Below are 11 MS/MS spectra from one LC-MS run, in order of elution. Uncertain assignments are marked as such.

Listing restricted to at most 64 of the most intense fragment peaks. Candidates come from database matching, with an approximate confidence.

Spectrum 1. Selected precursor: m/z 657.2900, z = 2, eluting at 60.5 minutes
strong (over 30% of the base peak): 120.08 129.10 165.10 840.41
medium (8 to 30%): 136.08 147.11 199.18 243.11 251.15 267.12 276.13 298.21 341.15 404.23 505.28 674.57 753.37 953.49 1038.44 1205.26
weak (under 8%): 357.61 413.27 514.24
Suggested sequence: FQNQC[Carbamidomethyl]MTWAK (confidence 90%)
Calculated monoisotopic mass: 1312.5693 Da | Mass error: -2.9 ppm | Matched intensity: 49% | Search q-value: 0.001
Explained peaks: imm F 120.08, y1-18 129.10, y1 147.11, b2 276.13, y3 404.23, y4 505.28, y8 1038.44

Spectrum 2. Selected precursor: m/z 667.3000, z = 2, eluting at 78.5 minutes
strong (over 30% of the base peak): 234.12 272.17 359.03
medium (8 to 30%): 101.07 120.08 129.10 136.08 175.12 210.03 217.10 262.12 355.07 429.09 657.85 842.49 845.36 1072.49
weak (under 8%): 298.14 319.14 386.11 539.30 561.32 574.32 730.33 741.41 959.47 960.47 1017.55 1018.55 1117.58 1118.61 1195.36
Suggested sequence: NFGGIDVDEDPR (confidence 90%)
Calculated monoisotopic mass: 1332.5946 Da | Mass error: -6.9 ppm | Matched intensity: 48% | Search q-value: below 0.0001
Explained peaks: imm F 120.08, y1 175.12, a2 234.12, b2 262.12, y2 272.17, b3 319.14, y6 730.33, y7 845.36, y10 1072.49

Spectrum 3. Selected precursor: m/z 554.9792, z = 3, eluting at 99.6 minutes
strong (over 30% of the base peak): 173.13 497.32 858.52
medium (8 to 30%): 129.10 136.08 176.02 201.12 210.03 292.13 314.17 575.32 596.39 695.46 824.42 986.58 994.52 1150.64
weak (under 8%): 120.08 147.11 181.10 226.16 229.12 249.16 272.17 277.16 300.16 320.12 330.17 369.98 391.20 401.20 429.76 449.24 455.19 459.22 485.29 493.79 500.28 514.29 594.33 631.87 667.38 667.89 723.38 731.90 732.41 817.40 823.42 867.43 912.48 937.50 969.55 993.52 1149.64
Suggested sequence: TVEALYQYVVPKPR (confidence 99%)
Calculated monoisotopic mass: 1661.9141 Da | Mass error: +1.0 ppm | Matched intensity: 78% | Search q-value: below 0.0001
Explained peaks: imm Y 136.08, a2 173.13, b2 201.12, int PK 226.16, int VE 229.12, y4^2 249.16, y2 272.17, int LY 277.16, int YQ 292.13, int VEA 300.16, int EAL 314.17, b3 330.17, int QYV 391.20, b4 401.20, y7^2 429.76, int YQY 455.19, y8-17^2 485.29, y8^2 493.79, y4 497.32, b5 514.29, y9^2 575.32, y5 596.39, y10^2 631.87, y11^2 667.38, y11^2+i 667.89, y6 695.46, y12^2 731.90, y12^2+i 732.41, y7 858.52, y8-17 969.55, y8 986.58, y9 1149.64, y9+i 1150.64

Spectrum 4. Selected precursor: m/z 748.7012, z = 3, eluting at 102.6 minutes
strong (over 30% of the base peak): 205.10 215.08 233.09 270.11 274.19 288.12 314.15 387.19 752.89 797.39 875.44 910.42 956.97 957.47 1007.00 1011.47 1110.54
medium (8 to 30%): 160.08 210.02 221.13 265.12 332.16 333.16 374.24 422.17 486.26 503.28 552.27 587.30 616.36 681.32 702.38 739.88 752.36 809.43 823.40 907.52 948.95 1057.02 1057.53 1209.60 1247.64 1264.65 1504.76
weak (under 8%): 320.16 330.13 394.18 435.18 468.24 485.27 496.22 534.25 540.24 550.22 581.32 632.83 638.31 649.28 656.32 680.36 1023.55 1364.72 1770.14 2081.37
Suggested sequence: MTVYGVDDVNQDKYIENLK (confidence 99%)
Calculated monoisotopic mass: 2243.0780 Da | Mass error: +1.7 ppm | Matched intensity: 47% | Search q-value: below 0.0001
Explained peaks: a2 205.10, b2-18 215.08, b2 233.09, b3-18 314.15, int VYG 320.16, int VDD 330.13, b3 332.16, y3 374.24, int YGVD 435.18, y4-18 485.27, y4-17 486.26, y4 503.28, y5 616.36, y10^2 632.83, y16^3 638.31, y12^2 739.88, y13^2 797.39, y15^2 875.44, y7 907.52, y16^2 956.97, y16^2+i 957.47, y18^2 1057.02, y18^2+i 1057.53, y10-17 1247.64, y10 1264.65

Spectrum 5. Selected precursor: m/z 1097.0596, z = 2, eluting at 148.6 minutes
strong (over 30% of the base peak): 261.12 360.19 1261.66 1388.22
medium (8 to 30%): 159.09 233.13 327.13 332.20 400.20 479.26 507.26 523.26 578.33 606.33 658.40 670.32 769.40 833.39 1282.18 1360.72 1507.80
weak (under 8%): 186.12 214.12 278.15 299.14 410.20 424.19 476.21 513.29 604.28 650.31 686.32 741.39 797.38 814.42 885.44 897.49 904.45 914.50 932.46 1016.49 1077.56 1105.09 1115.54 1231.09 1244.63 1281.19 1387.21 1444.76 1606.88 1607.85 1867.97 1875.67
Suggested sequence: YYPYVFVPSYQQPIAMVK (confidence 99%)
Calculated monoisotopic mass: 2192.1016 Da | Mass error: +1.4 ppm | Matched intensity: 57% | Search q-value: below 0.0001
Explained peaks: int YP-28 233.13, int YP 261.12, a2 299.14, b2 327.13, y3-17 360.19, int YVF 410.20, b3 424.19, int PSYQ 476.21, int PYVF 507.26, int YPYV 523.26, int PSYQQ 604.28, int PYVFV 606.33, b5 686.32, b6 833.39, y8-17 897.49, b7 932.46, y11-17 1244.63, y11 1261.66, y13 1507.80, y14 1606.88

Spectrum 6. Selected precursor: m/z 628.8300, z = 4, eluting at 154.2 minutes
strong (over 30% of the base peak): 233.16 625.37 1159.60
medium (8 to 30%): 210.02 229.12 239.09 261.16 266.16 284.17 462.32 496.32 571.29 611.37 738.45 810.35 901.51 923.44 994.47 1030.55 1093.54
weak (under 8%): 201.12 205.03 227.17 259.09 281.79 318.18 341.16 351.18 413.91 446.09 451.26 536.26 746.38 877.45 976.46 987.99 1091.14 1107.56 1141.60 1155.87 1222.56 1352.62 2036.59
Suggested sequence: FIEVSHWGNIAVEEYIELVHK (confidence 90%)
Calculated monoisotopic mass: 2511.2798 Da | Mass error: +4.4 ppm | Matched intensity: 56% | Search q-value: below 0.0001
Explained peaks: int EV-28 201.12, int EV 229.12, a2 233.16, int EE 259.09, b2 261.16, y2-18 266.16, y2 284.17, y7^2 451.26, y4 496.32, y5 625.37, y6 738.45, y7 901.51, y8 1030.55, y9 1159.60

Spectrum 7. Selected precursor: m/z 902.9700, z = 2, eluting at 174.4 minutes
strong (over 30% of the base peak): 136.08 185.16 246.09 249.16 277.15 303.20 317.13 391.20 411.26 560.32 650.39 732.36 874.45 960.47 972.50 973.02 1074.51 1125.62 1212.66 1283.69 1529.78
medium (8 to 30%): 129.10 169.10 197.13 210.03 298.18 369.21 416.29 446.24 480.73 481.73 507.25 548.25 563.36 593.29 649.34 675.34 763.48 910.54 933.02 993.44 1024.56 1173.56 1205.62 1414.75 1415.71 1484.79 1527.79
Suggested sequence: YLNMASTNFLSFIGVK (confidence 99%)
Calculated monoisotopic mass: 1803.9229 Da | Mass error: +1.4 ppm | Matched intensity: 51% | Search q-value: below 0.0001
Explained peaks: y1-18 129.10, imm Y 136.08, int NM 246.09, a2 249.16, b2 277.15, y3 303.20, int NMA 317.13, b3 391.20, y4 416.29, y5 563.36, y6 650.39, y7 763.48, y8 910.54, y10 1125.62, y11 1212.66, y12 1283.69, y13 1414.75

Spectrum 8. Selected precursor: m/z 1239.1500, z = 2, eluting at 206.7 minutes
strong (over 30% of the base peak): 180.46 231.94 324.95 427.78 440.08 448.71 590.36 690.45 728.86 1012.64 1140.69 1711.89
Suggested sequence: GYVTDMVEEDVVQPLLVTASAIK (confidence 60%) or something else (confidence 40%)
Explained peaks: y6 590.36, y10 1012.64, y11 1140.69

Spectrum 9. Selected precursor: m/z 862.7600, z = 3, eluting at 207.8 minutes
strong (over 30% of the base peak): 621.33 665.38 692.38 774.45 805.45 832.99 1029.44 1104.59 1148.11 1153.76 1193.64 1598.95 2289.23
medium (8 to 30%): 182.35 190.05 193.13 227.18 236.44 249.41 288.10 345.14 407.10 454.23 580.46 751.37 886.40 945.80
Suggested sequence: EC[Carbamidomethyl]VPAGVMGQPQDIAEVIAFLADR (confidence 60%) or something else (confidence 40%)
Explained peaks: int PQDI 454.23, y5 621.33, y6 692.38, y7 805.45, b10 1029.44, y10 1104.59

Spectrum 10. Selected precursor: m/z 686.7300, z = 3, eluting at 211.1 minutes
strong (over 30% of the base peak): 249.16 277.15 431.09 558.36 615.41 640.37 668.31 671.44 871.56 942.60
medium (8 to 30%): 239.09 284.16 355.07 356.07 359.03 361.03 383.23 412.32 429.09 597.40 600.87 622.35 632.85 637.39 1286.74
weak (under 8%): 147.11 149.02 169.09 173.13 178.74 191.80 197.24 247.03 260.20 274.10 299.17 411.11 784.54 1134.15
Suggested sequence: IYIPSVVTDGAASLINAIIK (confidence 90%)
Calculated monoisotopic mass: 2057.1772 Da | Mass error: -4.4 ppm | Matched intensity: 48% | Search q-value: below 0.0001
Explained peaks: y1 147.11, a2 249.16, y2 260.20, int TDG 274.10, b2 277.15, int PSV 284.16, int INA 299.17, int PSVV 383.23, y5 558.36, y6 671.44, y7 784.54, y8 871.56, y9 942.60, y13 1286.74

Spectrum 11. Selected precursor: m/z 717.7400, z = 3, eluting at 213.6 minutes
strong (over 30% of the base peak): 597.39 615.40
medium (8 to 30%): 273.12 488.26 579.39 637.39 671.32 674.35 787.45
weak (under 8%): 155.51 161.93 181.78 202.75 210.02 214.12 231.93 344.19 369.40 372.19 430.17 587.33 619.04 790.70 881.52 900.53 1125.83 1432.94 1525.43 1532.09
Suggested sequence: SANVPAALSVLEVILSVNAQR (confidence 90%)
Calculated monoisotopic mass: 2150.2059 Da | Mass error: -3.6 ppm | Matched intensity: 29% | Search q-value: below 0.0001
Explained peaks: b3 273.12, a4 344.19, b4 372.19, y4 488.26, y5 587.33, y6 674.35, y7 787.45, y17-18^2 881.52, y8 900.53

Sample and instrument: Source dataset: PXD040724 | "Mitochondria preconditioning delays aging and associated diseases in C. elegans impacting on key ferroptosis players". The biological source of the sample is Caenorhabditis elegans. The sample: material: whole worms; extract: tryptic digest of worm lysate. Digestion: trypsin. Instrument of acquisition: Q Exactive.